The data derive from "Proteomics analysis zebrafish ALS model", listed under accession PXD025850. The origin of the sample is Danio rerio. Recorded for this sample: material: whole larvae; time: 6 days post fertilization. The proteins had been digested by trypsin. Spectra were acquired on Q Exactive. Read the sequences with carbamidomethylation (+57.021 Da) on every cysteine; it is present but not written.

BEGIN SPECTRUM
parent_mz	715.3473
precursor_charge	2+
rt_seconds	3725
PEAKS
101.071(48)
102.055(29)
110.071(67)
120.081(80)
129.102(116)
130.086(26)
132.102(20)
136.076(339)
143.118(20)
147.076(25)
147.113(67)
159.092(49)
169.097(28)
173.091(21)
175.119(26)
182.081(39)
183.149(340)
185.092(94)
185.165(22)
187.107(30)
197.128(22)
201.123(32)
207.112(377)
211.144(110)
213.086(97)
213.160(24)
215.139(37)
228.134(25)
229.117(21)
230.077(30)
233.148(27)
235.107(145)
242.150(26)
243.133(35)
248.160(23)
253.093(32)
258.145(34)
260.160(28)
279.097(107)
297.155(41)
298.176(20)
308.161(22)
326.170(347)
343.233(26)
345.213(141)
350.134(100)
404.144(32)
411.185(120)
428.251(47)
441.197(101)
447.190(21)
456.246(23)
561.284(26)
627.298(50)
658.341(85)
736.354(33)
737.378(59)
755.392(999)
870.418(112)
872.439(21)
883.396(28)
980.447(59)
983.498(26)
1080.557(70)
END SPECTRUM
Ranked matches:
  AYDPIDPPSEPTK [99%]
Elemental formula: C64H96N14O23
Theoretical neutral mass: 1428.6773 Da
Explained intensity: 78%
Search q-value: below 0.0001
Protein: Titin isoform X1 (ttn.2, A0AC58GHF7)
Protein positions: 25858-25870
Order taken from the database: A1-Y2, S9-E10
Assigned peaks: {"y1 +K": 147.113, "y2 +T": 248.160, "y3 +P": 345.213, "y5 +SE": 561.284, "y6 +P": 658.341, "y7 +P": 755.392, "y8 +D": 870.418, "y9 +I": 983.498, "y10 +P": 1080.557, "b2 +AY": 235.107, "b3 +D": 350.134, "b4 +P": 447.190, "y1-H2O": 129.102, "y1-NH3": 130.086, "y4-H2O": 456.246, "y7-H2O": 737.378, "a2": 207.112, "PI-CO internal": 183.149, "PS internal": 185.092, "ID-CO internal": 201.123, "PI internal": 211.144, "DP internal": 213.086, "ID internal": 229.117, "YD internal": 279.097, "DPI internal": 326.170, "PPSE internal": 411.185, "DPID internal": 441.197, "imm E": 102.055, "imm Y": 136.076}